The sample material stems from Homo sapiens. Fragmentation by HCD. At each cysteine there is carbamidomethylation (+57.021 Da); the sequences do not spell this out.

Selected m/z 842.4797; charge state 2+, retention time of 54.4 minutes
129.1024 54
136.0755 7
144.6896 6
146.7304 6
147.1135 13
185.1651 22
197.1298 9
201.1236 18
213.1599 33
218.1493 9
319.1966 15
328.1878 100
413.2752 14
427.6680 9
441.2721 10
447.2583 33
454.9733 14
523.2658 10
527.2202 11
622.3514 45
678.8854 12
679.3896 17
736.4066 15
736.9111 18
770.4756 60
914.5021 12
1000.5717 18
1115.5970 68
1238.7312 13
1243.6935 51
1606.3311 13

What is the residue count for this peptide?
A total of 15 residues.

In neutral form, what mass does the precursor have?
1682.945 Da = 2 × (m/z − 1.00728).

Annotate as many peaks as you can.
y1 147.11
y2 218.15
y3 319.20
y4 447.26
y7 770.48
y9 1000.57
y10 1115.60
y11 1243.69
y11^2 622.35
y12^2 678.89
y13^2 736.41
b2 213.16
b3 328.19
b4 441.27
y1-H2O 129.10
y2-NH3 201.12
a2 185.17
a4 413.28
y12^2+i 679.39
y13^2+i 736.91

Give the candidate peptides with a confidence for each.
LVDIKDTEPLIQTAK (prob. 0.99)